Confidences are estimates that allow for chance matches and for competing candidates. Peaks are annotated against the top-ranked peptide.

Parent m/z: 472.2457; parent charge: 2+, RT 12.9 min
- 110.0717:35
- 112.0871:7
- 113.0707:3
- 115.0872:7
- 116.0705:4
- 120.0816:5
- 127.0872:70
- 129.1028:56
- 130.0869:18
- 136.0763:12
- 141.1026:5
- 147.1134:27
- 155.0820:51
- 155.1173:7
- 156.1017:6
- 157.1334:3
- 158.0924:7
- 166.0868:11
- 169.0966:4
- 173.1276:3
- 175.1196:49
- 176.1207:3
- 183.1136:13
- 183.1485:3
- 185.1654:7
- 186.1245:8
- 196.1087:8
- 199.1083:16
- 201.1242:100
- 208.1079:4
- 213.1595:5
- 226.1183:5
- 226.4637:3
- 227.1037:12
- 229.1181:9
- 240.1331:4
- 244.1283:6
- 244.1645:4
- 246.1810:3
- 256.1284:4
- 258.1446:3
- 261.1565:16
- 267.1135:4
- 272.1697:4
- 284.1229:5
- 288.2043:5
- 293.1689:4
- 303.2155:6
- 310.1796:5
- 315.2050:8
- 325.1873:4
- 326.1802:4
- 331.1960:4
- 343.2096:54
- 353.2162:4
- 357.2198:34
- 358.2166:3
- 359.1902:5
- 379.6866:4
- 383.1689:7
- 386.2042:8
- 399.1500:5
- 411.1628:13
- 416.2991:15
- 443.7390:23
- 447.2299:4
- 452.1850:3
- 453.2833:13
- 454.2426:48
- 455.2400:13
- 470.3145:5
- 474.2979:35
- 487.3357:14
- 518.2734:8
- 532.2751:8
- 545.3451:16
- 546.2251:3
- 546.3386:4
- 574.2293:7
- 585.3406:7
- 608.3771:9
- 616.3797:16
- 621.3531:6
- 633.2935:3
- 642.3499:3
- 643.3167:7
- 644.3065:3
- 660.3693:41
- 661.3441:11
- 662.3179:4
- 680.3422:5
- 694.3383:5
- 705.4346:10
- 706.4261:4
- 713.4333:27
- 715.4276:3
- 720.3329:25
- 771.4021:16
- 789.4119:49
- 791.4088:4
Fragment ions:
ion	m/z
y1	147.1134
y2	303.2155
y3	416.2991
y4	545.3451
y5	660.3693
y6	789.4119
y7++	443.7390
b2	155.0820
b3	284.1229
b4	399.1500
y1-H2O	129.1028
y1-NH3	130.0869
y6-H2O	771.4021
y6-H2O++	386.2042
a2	127.0872
a3	256.1284
imm R-NH3	112.0871
Hits:
1. GPEDELRK, almost certain
Mass error: -0.2 ppm
Intensity explained: 32%
Stretches of unproven order: none

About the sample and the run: enzyme=trypsin. Peptide fragmentation: HCD.